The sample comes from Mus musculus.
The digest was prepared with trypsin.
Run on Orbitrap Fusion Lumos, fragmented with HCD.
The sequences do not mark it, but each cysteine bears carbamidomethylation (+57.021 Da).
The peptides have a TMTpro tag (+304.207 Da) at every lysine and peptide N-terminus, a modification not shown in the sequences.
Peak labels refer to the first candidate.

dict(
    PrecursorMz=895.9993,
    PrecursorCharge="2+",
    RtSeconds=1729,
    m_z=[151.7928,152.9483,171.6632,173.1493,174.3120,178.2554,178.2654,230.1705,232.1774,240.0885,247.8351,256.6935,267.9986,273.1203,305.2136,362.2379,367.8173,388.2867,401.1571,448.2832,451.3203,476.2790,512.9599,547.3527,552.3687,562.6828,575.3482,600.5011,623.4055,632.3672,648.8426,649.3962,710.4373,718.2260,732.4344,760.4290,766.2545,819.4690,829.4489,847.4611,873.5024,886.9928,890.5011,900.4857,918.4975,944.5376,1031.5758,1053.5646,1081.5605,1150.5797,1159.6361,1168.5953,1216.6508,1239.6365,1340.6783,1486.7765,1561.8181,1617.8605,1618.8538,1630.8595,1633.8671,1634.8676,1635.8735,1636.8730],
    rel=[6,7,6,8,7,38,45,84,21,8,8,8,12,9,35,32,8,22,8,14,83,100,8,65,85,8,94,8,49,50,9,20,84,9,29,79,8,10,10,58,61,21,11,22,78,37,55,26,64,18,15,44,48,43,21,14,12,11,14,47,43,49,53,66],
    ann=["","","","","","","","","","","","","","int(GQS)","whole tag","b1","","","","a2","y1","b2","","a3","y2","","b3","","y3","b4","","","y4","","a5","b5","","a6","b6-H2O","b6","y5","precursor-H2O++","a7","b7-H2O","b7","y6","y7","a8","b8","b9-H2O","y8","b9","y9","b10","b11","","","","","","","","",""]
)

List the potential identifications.
GNVGQSAYSATK
Reliability: very strong, 99%
Not ruled out: -

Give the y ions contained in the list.
y1, y2, y3, y4, y5, y6, y7, y8 and y9.

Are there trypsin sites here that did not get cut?
None present.

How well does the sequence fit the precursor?
Theory gives m/z 895.9983; the error is then +1.2 ppm.

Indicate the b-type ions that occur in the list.
b1, b2, b3, b4, b5, b6, b7, b8, b9, b10 and b11.